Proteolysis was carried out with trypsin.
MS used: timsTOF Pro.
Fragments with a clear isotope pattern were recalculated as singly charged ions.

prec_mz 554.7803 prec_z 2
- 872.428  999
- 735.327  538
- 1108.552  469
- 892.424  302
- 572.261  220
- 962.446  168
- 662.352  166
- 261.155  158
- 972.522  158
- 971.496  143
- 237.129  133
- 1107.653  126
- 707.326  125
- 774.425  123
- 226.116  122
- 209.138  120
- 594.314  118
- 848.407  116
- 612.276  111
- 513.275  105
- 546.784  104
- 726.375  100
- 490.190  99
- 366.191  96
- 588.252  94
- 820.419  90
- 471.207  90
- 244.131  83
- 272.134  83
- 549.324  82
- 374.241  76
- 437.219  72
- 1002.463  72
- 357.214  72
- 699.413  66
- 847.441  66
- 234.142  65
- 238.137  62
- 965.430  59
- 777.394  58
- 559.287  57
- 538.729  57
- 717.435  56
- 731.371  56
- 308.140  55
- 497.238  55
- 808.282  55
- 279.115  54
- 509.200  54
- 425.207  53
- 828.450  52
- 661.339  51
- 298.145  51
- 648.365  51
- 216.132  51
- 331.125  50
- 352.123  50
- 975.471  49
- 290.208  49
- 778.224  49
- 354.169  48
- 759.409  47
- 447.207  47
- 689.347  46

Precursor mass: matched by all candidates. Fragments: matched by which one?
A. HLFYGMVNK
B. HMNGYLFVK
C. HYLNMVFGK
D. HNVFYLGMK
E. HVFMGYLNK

E, namely HVFMGYLNK.

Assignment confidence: 99%
Interpreted peaks: 261.155 y2; 374.241 y3; 594.314 y5; 872.428 y7; 971.496 y8; 237.129 b2; 572.261 b5; 735.327 b6; 848.407 b7; 962.446 b8; 244.131 y2-NH3; 357.214 y3-NH3; 366.191 b3-H2O; 497.238 b4-H2O; 209.138 a2; 707.326 a6; 1108.552 precursor; 279.115 internal FM